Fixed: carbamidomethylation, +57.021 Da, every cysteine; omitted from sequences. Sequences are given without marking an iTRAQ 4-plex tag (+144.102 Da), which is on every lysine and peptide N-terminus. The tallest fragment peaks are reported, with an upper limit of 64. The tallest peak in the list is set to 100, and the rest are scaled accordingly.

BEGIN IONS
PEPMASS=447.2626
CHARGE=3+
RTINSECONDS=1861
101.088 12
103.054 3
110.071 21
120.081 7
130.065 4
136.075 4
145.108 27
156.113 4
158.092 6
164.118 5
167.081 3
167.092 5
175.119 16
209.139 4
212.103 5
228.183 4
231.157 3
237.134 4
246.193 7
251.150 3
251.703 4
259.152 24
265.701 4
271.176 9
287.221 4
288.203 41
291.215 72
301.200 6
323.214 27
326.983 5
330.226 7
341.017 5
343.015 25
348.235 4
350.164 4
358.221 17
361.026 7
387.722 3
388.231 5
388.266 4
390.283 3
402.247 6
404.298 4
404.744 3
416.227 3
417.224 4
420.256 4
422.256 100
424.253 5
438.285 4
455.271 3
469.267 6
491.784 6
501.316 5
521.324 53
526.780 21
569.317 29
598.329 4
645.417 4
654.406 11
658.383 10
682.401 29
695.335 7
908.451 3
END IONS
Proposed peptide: NVPNLHVMK
P(correct): 0.99
Modifications: only the fixed ones
Mass error: -1.9 ppm
Intensity explained: 58%
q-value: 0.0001
Order not fixed by the main ion series: none
Matched peaks: {"imm H": 110.07, "cleaved tag": 145.11, "internal HV-CO": 209.14, "internal PN": 212.10, "a1+": 231.16, "internal HV": 237.13, "internal LH": 251.15, "b1+": 259.15, "y1+": 291.22, "a2+": 330.23, "b2+": 358.22, "y2+": 422.26, "internal VPNL": 424.25, "b3+": 455.27, "y7++": 491.78, "y3+": 521.32, "b4+": 569.32, "a5+": 654.41, "y4+": 658.38, "b5+": 682.40}

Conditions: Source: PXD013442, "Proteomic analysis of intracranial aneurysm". The origin of the sample is Homo sapiens. Recorded for this sample: material: brain vessel tissue; groups in itraq mix: control and three intracranial aneurysm subgroups (pooled). Proteolytic enzyme: trypsin. Data were collected with HCD fragmentation on LTQ Orbitrap.